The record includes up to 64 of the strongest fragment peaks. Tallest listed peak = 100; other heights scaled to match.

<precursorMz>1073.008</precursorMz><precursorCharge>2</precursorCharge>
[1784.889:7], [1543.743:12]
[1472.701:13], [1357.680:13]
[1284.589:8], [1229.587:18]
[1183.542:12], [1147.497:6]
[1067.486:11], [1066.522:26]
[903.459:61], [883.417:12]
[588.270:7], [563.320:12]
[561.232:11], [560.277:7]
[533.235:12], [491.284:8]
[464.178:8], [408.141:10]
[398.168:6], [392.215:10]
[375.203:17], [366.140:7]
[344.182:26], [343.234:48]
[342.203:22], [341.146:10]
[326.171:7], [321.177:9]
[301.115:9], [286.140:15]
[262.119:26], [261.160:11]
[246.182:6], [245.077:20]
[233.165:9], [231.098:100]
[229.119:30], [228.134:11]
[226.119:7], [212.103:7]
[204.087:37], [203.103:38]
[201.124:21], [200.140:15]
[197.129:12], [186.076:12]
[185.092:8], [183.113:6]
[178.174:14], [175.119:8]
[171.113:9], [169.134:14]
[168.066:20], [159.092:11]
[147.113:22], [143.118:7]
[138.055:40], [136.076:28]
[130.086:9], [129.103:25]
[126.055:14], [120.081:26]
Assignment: DIIVSM[Oxidation]WTGGWGGYDVASSK
Conf.: fairly high, 90%
Modified residues: oxidation on M6
Calculated monoisotopic mass: 2143.9885 Da
Intensity explained: 21%
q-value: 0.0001
Order taken from the database: D1-I2, V4-W7, G9-W11, G12-D15
Peaks accounted for: y1-H2O 129.103, y1-NH3 130.086, Imm-Y 136.076, y1 147.113, Imm-W 159.092, a2 201.124, b2 229.119, y3 321.177, b3 342.203, y4 392.215, y5 491.284, y9 883.417, y12 1183.542, y13 1284.589

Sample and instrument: Cleaved with trypsin. Acquisition: HCD on Orbitrap Fusion Lumos.